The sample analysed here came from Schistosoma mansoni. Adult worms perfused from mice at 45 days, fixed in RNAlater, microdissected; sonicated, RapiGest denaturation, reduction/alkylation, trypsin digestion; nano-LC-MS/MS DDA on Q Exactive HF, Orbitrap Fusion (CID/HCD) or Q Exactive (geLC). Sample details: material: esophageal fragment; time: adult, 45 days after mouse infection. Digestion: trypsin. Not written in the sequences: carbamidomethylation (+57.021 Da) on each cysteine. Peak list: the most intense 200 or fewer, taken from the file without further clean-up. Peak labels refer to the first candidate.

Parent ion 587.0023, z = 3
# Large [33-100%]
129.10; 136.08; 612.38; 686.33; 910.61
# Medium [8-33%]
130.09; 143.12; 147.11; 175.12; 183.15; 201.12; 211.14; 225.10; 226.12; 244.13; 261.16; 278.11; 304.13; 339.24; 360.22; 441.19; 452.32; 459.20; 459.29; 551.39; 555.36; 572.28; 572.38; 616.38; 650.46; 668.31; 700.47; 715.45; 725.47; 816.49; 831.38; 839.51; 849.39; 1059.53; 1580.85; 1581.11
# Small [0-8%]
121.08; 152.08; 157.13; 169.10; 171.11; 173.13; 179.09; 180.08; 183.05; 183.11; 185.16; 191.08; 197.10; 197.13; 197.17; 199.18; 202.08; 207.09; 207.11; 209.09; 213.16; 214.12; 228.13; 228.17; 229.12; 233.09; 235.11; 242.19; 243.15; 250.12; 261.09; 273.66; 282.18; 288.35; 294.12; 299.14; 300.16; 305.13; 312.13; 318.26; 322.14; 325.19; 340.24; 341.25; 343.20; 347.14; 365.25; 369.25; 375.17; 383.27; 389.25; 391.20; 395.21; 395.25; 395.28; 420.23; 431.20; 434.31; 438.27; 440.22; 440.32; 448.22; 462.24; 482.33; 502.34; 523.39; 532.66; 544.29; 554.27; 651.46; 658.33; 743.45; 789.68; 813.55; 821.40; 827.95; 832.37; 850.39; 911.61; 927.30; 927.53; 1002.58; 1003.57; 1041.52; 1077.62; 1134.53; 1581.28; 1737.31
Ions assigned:
  147.11 y1
  261.16 y2
  360.22 y3
  459.29 y4
  572.38 y5
  700.47 y6
  813.55 y7
  910.61 y8
  225.10 b2
  312.13 b3
  459.20 b4
  572.28 b5
  686.33 b6
  849.39 b7
  1059.53 b9
  129.10 y1-H2O
  130.09 y1-NH3
  243.15 y2-H2O
  244.13 y2-NH3
  343.20 y3-NH3
  207.09 b2-H2O
  294.12 b3-H2O
  441.19 b4-H2O
  554.27 b5-H2O
  668.31 b6-H2O
  831.38 b7-H2O
  1041.52 b9-H2O
  197.10 a2
  431.20 a4
  544.29 a5
  658.33 a6
  821.40 a7
  183.15 internal PI-CO
  185.16 internal LV-CO
  207.11 internal SF-CO
  211.14 internal PI
  213.16 internal LV
  214.12 internal VN
  228.13 internal IN
  235.11 internal SF
  242.19 internal IK
  250.12 internal NY-CO
  278.11 internal NY
  304.13 internal SSF-H2O
  322.14 internal SSF
  339.24 internal PIK
  341.25 internal KLV
  375.17 internal NYP
  391.20 internal INY
  440.32 internal KLVV
  452.32 internal PIKL
  462.24 internal SFIN
  551.39 internal PIKLV
  650.46 internal PIKLVV
  136.08 imm. Y
  305.13 internal SSF-H2O 13C
  340.24 internal PIK 13C
  651.46 internal PIKLVV 13C
  832.37 b7-H2O 13C
  850.39 b7 13C
  911.61 y8 13C
Likeliest peptide: HSSFINYPIKLVVNK (secure, 99%)
Mods: none; Chemical formula: C83H131N21O21; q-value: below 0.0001; Source protein: Putative heat shock protein (A0A3Q0KHG3); Precursor neutral mass: 1757.985 Da
Apparently also in the isolation window: DLQTVNLTLR [z=2] - y1 175.12, b2 229.12, y3 389.25, y4 502.34, y5 616.38, y6 715.45, y7 816.49